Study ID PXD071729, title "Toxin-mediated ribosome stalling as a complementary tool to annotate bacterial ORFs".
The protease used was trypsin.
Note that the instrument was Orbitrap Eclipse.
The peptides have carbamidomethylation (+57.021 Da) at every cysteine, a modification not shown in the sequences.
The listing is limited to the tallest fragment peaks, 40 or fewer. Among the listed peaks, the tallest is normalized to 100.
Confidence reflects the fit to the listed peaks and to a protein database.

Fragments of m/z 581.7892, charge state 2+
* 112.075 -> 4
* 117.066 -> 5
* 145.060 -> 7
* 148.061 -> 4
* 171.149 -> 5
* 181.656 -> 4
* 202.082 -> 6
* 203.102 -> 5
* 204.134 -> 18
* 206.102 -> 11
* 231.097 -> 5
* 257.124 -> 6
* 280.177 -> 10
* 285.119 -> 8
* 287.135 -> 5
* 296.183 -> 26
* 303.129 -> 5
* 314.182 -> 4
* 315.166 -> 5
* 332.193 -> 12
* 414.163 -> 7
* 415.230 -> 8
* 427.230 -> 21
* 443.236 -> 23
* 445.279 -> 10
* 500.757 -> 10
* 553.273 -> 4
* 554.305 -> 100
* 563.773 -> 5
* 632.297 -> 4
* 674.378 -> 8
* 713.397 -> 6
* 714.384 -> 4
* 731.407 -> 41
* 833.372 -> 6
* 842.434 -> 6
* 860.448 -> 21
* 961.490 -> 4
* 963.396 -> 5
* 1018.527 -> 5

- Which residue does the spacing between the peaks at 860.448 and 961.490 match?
  Observed 101.042, residue mass 101.048, matched to threonine (T).

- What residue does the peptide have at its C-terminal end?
  It is lysine (K).

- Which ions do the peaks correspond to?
  y2 +GK 204.134
y3 +Q 332.193
y4 +L 445.279
y6 +TQ 674.378
y7 +G 731.407
y8 +E 860.448
y9 +T 961.490
y10 +G 1018.527
b2 +SG 145.060
b3 +G 202.082
b4 +T 303.129
y3-18 314.182
y3-17 315.166
y7-18 713.397
y7-17 714.384
y8-18 842.434
y10-18^2 500.757
b4-18 285.119
b5-18 414.163
a2 117.066
int(TE-28) 203.102
int(TE) 231.097
int(GTQ) 287.135
int(QLQG) 427.230

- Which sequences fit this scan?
  SGGTEGTQLQGK, probability 0.99

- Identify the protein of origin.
  F420H(2)-dependent quinone reductase Rv1558 (Rv1558, P9WP11), residues 25 to 36.

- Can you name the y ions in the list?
  y2, y3, y4, y6, y7, y8, y9 and y10.

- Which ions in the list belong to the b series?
  b2, b3 and b4.